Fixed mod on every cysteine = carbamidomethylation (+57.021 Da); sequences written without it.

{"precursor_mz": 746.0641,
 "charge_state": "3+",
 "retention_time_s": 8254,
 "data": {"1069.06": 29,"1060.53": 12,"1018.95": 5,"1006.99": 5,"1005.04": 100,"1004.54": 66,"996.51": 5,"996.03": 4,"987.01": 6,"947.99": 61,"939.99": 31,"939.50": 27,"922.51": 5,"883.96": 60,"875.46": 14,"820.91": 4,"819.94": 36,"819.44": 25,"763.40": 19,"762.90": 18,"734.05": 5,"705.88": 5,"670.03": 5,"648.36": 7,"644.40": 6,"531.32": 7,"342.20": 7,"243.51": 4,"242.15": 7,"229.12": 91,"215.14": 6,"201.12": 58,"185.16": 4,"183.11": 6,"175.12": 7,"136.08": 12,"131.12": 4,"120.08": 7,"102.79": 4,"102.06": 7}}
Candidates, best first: {"VELQELNDRFANYIEKVR": "99%"}
Molecular formula: C99H158N28O31; Calculated mass: 2235.1648 Da; Explained intensity: 83%; From protein: Desmin (DES, P17661); Precursor neutral mass: 2235.170 Da; Order not fixed by the main ion series: R9-Y13, E15-V17
Labelled peaks:
immonium E	102.06
immonium F	120.08
immonium Y	136.08
y1	175.12
a2	201.12
b2	229.12
internal-LQ	242.15
b3	342.20
y4	531.32
y5	644.40
y10^2	648.36
y11^2	705.88
y12^2	762.90
y12^2+i	763.40
y13^2	819.44
y13^2+i	819.94
y14-NH3^2	875.46
y14^2	883.96
y15^2	947.99
y16-NH3^2	996.03
y16^2	1004.54
y16^2+i	1005.04
y17^2	1069.06

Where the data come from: The sample was taken from Homo sapiens. Recorded for this sample: material: FFPE prostate tissue; extract: whole cell protein extract; method: super-SILAC spike-in, SAX fractionation, Q Exactive. The protease used was trypsin. Fragmented by HCD.